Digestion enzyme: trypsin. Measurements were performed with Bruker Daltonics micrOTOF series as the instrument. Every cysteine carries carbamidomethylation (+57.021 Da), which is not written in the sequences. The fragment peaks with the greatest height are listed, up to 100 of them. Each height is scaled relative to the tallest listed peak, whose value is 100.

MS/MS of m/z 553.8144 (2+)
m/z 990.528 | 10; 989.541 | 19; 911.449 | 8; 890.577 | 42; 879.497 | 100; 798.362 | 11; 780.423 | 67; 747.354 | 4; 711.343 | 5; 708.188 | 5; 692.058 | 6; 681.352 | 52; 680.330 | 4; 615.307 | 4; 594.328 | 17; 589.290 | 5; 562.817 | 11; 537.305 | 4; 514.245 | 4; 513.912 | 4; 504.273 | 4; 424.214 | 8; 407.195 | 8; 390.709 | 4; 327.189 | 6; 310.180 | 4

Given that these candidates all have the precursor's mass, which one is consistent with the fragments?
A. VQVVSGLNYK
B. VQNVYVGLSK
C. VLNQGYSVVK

VQVVSGLNYK, choice A.

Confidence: high, 99%
Peak labels: y8 879.497, y7 780.423, y6 681.352, y9-H2O 989.541, y5 594.328, y9-NH3 990.528, y3 424.214, y3-NH3 407.195, y2 310.180, y7++ 390.709, y4 537.305, y9++ 504.273